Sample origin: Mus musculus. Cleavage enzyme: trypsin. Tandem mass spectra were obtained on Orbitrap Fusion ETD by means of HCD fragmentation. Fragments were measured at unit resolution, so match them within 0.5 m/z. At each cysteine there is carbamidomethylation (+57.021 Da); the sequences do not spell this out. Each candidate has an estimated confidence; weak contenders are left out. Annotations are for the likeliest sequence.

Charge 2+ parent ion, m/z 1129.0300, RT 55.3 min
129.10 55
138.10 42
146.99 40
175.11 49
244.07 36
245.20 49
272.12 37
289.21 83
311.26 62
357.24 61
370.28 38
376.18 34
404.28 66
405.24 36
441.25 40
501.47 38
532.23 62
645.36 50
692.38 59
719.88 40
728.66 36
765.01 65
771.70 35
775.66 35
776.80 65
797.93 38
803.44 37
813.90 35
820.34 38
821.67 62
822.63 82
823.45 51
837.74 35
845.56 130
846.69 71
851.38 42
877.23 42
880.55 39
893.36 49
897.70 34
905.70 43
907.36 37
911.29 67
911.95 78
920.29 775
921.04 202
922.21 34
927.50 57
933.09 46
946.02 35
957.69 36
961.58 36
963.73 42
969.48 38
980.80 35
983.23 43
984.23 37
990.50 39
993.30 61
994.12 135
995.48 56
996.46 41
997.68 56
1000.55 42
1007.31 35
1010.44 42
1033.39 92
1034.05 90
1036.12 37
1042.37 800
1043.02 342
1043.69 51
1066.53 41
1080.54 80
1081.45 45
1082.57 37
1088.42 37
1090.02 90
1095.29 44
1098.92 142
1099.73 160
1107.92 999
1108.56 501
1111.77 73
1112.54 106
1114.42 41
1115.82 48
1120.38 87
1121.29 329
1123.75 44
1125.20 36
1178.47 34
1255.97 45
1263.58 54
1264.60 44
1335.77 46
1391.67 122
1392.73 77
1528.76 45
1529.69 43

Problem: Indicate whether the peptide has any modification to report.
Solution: Yes, namely carbamylation on the N-terminus.

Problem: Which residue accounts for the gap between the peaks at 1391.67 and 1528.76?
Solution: A difference of 137.09 is observed; it matches histidine (H), residue mass 137.06.

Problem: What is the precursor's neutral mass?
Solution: The neutral mass is 2256.045 Da, from (m/z − 1.00728) × 2.

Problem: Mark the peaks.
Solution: 129.10 -> y1-H2O+; 175.11 -> b1+; 244.07 -> a2+; 289.21 -> y3+; 404.28 -> y4+; 532.23 -> y5+; 645.36 -> y6+; 845.56 -> y8+; 846.69 -> y8+ isotope; 920.29 -> y18++; 1042.37 -> y20++; 1120.38 -> p-H2O++; 1263.58 -> y12+; 1264.60 -> y12+ isotope; 1391.67 -> y14+; 1392.73 -> y14+ isotope; 1528.76 -> y15+; 1529.69 -> y15+ isotope

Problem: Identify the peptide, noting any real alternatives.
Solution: [Carbamyl]-MPFPVNHGASSEDSLLQDAAK
Confidence: fairly high
Next best: none found

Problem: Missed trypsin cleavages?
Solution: There are none.

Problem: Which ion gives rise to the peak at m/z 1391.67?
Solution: m/z 1391.67, ion y14+, the last 14 residues (GASSEDSLLQDAAK), charge 1+.

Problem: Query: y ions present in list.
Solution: y3, y4, y5, y6, y8, y12, y14, y15, y18 and y20.